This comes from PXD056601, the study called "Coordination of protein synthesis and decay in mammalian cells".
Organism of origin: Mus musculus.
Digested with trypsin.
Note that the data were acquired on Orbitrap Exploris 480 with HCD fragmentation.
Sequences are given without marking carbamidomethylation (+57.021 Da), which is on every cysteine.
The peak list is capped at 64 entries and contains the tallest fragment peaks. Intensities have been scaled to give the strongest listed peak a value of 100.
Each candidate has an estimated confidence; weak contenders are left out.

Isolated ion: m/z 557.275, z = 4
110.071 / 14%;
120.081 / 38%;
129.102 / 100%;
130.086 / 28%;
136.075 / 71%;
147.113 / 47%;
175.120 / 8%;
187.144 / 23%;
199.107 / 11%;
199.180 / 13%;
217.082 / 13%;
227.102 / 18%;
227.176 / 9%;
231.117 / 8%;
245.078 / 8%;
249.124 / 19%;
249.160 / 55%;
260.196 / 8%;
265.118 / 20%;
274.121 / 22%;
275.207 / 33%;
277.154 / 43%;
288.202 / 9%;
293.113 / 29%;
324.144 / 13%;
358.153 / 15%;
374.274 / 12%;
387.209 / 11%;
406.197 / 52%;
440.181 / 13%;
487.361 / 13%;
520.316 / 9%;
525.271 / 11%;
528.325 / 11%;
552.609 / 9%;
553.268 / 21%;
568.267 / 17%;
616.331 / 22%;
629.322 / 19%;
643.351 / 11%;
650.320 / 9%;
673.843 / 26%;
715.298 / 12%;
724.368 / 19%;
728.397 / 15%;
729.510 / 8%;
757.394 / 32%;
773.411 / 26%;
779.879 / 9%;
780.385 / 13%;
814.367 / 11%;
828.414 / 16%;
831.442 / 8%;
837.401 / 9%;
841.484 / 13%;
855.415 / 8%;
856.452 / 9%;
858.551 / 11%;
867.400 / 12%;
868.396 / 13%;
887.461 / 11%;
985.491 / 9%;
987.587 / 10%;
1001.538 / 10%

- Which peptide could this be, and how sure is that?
  IYEFPETDDEEENKLVKK
Match probability: 99%

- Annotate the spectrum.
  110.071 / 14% ?;
120.081 / 38% imm(F);
129.102 / 100% y1-H2O;
130.086 / 28% y1-NH3;
136.075 / 71% imm(Y);
147.113 / 47% y1;
175.120 / 8% ?;
187.144 / 23% ?;
199.107 / 11% int. PE-CO;
199.180 / 13% ?;
217.082 / 13% int. TD;
227.102 / 18% int. PE;
227.176 / 9% ?;
231.117 / 8% ?;
245.078 / 8% int. DE;
249.124 / 19% ?;
249.160 / 55% a2;
260.196 / 8% ?;
265.118 / 20% int. YE-CO;
274.121 / 22% ?;
275.207 / 33% y2;
277.154 / 43% b2;
288.202 / 9% ?;
293.113 / 29% int. YE;
324.144 / 13% ?;
358.153 / 15% ?;
374.274 / 12% y3;
387.209 / 11% ?;
406.197 / 52% b3;
440.181 / 13% int. YEF;
487.361 / 13% y4;
520.316 / 9% ?;
525.271 / 11% a4;
528.325 / 11% ?;
552.609 / 9% ?;
553.268 / 21% b4;
568.267 / 17% ?;
616.331 / 22% y10(2+);
629.322 / 19% ?;
643.351 / 11% ?;
650.320 / 9% b5;
673.843 / 26% y11(2+);
715.298 / 12% ?;
724.368 / 19% y12(2+);
728.397 / 15% ?;
729.510 / 8% y6;
757.394 / 32% ?;
773.411 / 26% ?;
779.879 / 9% y13-H2O(2+);
780.385 / 13% y13-NH3(2+);
814.367 / 11% ?;
828.414 / 16% y14-H2O(2+);
831.442 / 8% ?;
837.401 / 9% ?;
841.484 / 13% ?;
855.415 / 8% ?;
856.452 / 9% ?;
858.551 / 11% y7;
867.400 / 12% ?;
868.396 / 13% ?;
887.461 / 11% ?;
985.491 / 9% ?;
987.587 / 10% y8;
1001.538 / 10% ?
Likely co-fragmented peptide: HWPFM(+15.99)VVNDAGRPK, 3+, precursor 557.28. Ions: 324.144: b2, 528.325: y5, 568.267: b4, 643.351: y6, 715.298: b5, 757.394: y7, 814.367: b6